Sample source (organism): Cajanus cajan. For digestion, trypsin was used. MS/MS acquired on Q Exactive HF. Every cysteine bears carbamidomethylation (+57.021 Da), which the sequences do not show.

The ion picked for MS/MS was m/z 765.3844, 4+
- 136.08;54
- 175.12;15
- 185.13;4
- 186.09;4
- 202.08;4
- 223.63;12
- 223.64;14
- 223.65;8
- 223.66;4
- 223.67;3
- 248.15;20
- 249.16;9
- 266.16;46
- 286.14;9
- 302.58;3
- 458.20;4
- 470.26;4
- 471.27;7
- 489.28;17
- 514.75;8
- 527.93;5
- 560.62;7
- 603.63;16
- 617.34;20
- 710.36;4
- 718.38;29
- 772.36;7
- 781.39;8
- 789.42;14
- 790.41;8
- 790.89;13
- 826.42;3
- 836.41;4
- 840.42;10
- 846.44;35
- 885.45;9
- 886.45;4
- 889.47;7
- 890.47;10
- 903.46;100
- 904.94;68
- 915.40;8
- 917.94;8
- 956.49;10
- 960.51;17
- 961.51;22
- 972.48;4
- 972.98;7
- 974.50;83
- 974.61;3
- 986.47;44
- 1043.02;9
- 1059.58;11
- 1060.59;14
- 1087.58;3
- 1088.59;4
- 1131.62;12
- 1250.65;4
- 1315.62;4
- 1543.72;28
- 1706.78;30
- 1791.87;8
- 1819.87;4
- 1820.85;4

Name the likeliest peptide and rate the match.
HKPMYEELANRPNVEYIAGGATQNSIR
Probability correct: 99%

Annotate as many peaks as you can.
175.12 [y1]; 489.28 [y4]; 617.34 [y5]; 718.38 [y6]; 789.42 [y7]; 846.44 [y8]; 903.46 [y9]; 974.50 [y10]; 1087.58 [y11]; 1250.65 [y12]; 266.16 [b2]; 915.40 [b7]; 458.20 [b7(2+)]; 514.75 [b8(2+)]; 790.89 [b13(2+)]; 840.42 [b14(2+)]; 560.62 [b14(3+)]; 904.94 [b15(2+)]; 603.63 [b15(3+)]; 986.47 [b16(2+)]; 1043.02 [b17(2+)]; 471.27 [y4-H2O]; 885.45 [y9-H2O]; 886.45 [y9-NH3]; 956.49 [y10-H2O]; 248.15 [b2-H2O]; 185.13 [internal LA]; 186.09 [internal AN]; 202.08 [internal NS]; 136.08 [immonium Y]; 1088.59 [y11 M+1]